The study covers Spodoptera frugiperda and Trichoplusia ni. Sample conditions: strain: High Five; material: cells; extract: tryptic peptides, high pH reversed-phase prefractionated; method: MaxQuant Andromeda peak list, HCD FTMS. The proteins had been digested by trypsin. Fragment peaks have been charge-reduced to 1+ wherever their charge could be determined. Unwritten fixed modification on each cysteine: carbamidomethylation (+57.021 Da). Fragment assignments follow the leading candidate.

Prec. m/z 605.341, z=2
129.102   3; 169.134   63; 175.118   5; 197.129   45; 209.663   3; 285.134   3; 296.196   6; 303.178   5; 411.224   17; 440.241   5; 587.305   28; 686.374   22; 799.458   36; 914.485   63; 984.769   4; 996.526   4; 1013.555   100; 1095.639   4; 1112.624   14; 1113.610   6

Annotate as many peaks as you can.
175.118 [y1+ +R], 303.178 [y2+ +Q], 440.241 [y3+ +H], 587.305 [y4+ +F], 686.374 [y5+ +V], 799.458 [y6+ +L], 914.485 [y7+ +D], 1013.555 [y8+ +V], 1112.624 [y9+ +V], 197.129 [b2+ +PV], 296.196 [b3+ +V], 411.224 [b4+ +D], 996.526 [y8-NH3+], 169.134 [a2+], 285.134 [int. FH]

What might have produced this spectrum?
  PVVDLVFHQR (prob. 99%)

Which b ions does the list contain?
b2, b3 and b4.

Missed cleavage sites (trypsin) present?
Count: 0.

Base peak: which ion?
That peak, m/z 1013.555, is y8+: the last 8 residues (VDLVFHQR), charge 1+.

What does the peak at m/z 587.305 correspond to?
m/z 587.305 = y4+; the last 4 residues (FHQR), charge 1+.